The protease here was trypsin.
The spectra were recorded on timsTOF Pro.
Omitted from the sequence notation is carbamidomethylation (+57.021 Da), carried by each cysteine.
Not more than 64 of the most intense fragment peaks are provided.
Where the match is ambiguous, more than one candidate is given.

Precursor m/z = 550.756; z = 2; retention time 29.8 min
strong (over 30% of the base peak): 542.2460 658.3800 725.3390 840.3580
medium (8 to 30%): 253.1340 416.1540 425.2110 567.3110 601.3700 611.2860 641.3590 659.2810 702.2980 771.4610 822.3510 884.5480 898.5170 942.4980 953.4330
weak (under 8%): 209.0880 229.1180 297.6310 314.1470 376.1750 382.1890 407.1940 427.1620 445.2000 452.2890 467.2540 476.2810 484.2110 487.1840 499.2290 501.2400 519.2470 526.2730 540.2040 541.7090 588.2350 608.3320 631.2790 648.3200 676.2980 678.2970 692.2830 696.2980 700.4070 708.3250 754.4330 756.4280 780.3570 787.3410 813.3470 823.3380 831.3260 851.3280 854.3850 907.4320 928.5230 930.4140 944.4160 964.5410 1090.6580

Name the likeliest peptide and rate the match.
FLDNWATPH 99%

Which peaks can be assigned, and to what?
y2 at 253.1340; y4 at 425.2110; y5 at 611.2860; y6 at 725.3390; y7 at 840.3580; y8 at 953.4330; b5 at 676.2980; y4-H2O at 407.1940; y7-H2O at 822.3510; y7-NH3 at 823.3380; b5-NH3 at 659.2810; prec-NH3^2 at 542.2460; int DNW at 416.1540